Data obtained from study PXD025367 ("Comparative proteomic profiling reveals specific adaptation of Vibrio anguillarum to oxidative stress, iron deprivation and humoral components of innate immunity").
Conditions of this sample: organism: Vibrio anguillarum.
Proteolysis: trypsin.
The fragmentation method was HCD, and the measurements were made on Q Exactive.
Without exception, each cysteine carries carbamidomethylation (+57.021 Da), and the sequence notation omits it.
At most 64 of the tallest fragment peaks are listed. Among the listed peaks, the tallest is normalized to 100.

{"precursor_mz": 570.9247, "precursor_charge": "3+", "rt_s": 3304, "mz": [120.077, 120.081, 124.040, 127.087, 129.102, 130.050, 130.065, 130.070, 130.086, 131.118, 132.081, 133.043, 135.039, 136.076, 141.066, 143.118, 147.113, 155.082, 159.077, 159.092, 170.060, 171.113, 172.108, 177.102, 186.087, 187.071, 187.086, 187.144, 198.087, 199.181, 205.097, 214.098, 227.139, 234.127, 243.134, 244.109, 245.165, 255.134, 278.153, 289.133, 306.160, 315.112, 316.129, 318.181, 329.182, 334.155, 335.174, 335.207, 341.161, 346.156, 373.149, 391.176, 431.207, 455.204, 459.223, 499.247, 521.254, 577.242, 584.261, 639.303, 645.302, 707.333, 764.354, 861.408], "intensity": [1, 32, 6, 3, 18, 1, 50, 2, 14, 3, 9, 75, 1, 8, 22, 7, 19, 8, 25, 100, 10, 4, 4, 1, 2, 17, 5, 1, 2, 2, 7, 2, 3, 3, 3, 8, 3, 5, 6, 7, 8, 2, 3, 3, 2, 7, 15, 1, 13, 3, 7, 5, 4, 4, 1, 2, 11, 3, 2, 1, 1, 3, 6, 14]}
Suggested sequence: GEWFGLCPGWWGMK
ID confidence: 0.99
PTMs: only the fixed ones
Calculated mass: 1709.7483 Da
Neutral mass: 1709.752 Da
Stretches of unproven order: G1-E2, F4-G5, L6-C7
Fragment matches: y1+ = 147.113, y2+ = 278.153, y3+ = 335.174, y4+ = 521.254, y5+ = 707.333, y6+ = 764.354, y7+ = 861.408, y7++ = 431.207, b2+ = 187.071, b3+ = 373.149, b5+ = 577.242, y1-H2O+ = 129.102, y1-NH3+ = 130.086, a2+ = 159.077, int. PG-CO = 127.087, int. GL-CO = 143.118, int. PG = 155.082, int. GL = 171.113, int. FG-CO = 177.102, int. FG = 205.097, int. GW = 244.109, int. WF-CO = 306.160, int. CPG = 315.112, int. EW = 316.129, int. FGL = 318.181, int. WF = 334.155, int. PGW = 341.161, int. WFG = 391.176, int. PGWWG = 584.261, Imm-F = 120.081, Imm-C(cam) = 133.043, Imm-W = 159.092